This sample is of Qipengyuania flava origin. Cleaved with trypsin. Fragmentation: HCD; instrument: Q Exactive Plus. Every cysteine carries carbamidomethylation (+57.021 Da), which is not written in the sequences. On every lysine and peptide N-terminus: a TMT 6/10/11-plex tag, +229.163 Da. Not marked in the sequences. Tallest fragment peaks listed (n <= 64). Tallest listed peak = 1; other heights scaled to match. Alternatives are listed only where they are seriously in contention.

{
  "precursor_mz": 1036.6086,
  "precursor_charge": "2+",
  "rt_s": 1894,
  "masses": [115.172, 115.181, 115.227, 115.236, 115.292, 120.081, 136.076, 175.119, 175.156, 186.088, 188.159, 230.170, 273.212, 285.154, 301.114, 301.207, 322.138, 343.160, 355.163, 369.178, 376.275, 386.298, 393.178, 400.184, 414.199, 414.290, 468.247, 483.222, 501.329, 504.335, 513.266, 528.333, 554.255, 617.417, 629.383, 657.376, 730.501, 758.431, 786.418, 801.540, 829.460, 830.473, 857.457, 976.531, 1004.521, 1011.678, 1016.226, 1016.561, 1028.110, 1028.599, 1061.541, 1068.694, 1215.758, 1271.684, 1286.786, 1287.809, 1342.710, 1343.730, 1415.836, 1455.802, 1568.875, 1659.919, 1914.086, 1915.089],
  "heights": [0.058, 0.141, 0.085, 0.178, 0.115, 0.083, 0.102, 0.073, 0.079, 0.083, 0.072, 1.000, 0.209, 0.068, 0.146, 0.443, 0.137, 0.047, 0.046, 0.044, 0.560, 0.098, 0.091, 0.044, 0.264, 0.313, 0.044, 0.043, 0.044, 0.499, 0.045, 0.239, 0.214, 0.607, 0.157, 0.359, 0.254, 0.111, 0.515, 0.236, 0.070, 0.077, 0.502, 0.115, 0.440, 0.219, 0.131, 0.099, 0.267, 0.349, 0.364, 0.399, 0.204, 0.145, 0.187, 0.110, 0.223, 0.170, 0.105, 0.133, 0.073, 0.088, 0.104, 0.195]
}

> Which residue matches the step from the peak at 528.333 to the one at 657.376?
Difference 129.043, in line with glutamate (E) (residue mass 129.043).

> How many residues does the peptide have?
Number of residues: 15.

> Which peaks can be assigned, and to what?
* 376.275 = y1
* 504.335 = y2
* 617.417 = y3
* 730.501 = y4
* 801.540 = y5
* 1011.678 = y7
* 1068.694 = y8
* 1215.758 = y9
* 1286.786 = y10
* 1415.836 = y11
* 301.207 = b1
* 414.290 = b2
* 528.333 = b3
* 657.376 = b4
* 786.418 = b5
* 857.457 = b6
* 1004.521 = b7
* 1061.541 = b8
* 1271.684 = b10
* 1342.710 = b11
* 1455.802 = b12
* 1568.875 = b13
* 273.212 = a1
* 386.298 = a2
* 629.383 = a4
* 829.460 = a6
* 976.531 = a7
* 1028.110 = precursor-NH3++
* 120.081 = Imm-F
* 230.170 = intact tag

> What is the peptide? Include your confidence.
1. ALNEEAFGPLAILQK: secure, 99%

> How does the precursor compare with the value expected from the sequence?
The m/z calculates to 1036.6114, so the error is -2.7 ppm.

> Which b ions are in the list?
b1, b2, b3, b4, b5, b6, b7, b8, b10, b11, b12 and b13.

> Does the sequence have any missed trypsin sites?
Missed cleavages: none.